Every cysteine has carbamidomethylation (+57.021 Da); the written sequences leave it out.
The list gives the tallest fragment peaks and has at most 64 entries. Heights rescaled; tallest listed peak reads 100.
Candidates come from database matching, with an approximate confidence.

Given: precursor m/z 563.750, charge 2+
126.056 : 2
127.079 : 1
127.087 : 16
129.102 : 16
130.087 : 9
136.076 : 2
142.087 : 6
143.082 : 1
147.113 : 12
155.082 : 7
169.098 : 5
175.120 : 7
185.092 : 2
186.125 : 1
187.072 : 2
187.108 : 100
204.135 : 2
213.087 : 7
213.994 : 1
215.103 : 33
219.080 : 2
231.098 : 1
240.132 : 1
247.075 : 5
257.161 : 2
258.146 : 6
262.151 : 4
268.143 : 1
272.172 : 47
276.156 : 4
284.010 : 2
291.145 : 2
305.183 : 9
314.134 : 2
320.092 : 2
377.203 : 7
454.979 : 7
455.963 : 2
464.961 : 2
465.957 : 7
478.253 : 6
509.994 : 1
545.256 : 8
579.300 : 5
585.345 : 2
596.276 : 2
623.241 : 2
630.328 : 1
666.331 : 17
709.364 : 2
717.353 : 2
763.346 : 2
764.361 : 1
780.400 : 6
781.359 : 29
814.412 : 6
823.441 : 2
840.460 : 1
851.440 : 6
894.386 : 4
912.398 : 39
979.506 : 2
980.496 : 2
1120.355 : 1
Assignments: 187.108 a2 | 912.398 y8 | 215.103 b2 | 781.359 y7 | 666.331 y6 | 129.102 y1-H2O | 147.113 y1 | 130.087 y1-NH3 | 213.087 int(TQ[Deamidated]-H2O) | 377.203 y3 | 258.146 y2-H2O | 478.253 y4 | 247.075 int(MD) | 579.300 y5 | 894.386 y8-H2O | 276.156 y2 | 763.346 y7-H2O | 219.080 int(MD-CO) | 231.098 int(TQ[Deamidated])
Peptide: DVMDSTTTQ[Deamidated]K (confident, 99%)
Formula: C44H75N11O21S | Share of listed intensity explained: 61% | Protein's organism: Homo sapiens | Residues the ladder does not order: D1-V2

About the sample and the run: The biological source of the sample is Homo sapiens. Experimental condition: strain: HEK293T; material: cells; method: Q Exactive, data-dependent MS/MS. The peptides result from digestion with trypsin. Spectra were acquired by HCD fragmentation.